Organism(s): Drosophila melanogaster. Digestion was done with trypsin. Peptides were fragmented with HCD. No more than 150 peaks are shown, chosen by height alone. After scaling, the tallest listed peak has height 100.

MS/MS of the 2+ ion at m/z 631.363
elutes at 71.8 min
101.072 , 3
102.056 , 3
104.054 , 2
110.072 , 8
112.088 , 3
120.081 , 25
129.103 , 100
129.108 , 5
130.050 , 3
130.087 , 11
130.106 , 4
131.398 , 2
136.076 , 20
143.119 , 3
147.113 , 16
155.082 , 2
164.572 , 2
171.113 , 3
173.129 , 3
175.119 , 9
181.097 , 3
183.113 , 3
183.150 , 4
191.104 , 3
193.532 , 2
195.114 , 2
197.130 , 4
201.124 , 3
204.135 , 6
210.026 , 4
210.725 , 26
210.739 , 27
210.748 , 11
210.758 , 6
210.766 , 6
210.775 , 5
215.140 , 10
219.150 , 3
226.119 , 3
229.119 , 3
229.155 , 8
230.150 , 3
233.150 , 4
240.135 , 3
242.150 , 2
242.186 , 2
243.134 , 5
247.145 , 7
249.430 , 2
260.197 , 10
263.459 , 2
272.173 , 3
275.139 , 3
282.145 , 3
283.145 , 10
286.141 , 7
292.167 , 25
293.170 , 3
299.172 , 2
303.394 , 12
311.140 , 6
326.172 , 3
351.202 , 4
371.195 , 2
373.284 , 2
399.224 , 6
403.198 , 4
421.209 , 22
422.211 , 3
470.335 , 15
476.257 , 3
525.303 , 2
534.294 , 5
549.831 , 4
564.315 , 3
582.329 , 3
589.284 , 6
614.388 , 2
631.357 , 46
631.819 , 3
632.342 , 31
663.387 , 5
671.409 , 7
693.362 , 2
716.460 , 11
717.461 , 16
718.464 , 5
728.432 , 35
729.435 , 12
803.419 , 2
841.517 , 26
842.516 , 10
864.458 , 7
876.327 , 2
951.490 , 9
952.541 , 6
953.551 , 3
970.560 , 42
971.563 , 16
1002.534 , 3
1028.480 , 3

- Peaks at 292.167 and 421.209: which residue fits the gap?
  For a gap of 129.042, the match is glutamate (E), with residue mass 129.043.

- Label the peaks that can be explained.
  - immonium E, 102.056
- y1-H2O, 129.103
- y1-NH3, 130.087
- immonium Y, 136.076
- y1, 147.113
- y2-H2O, 242.186
- y2, 260.197
- b2-NH3, 275.139
- b2, 292.167
- b2 iso1, 293.170
- y3, 373.284
- b3-H2O, 403.198
- b3, 421.209
- b3 iso1, 422.211
- y4, 470.335
- b4, 534.294
- y11^2, 549.831
- y6, 614.388
- y7, 671.409
- y8, 728.432
- y8 iso1, 729.435
- y9, 841.517
- y9 iso1, 842.516
- y10-H2O, 952.541
- y10-H2O iso1, 953.551
- y10, 970.560
- y10 iso1, 971.563
- b10, 1002.534

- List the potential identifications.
  YKEIGGGSPILK
Estimated confidence: near certain, 99%
Other contenders: nothing close

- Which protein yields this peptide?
  Ferrochelatase, mitochondrial (FeCh, Q9V9S8), residues 83 to 94.

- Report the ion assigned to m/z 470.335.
  m/z 470.335 represents y4, namely the last 4 residues (PILK), charge 1+.

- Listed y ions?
  y1, y2, y3, y4, y6, y7, y8, y9, y10 and y11.

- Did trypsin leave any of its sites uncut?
  Missed cleavages: 1; C-terminal to K2.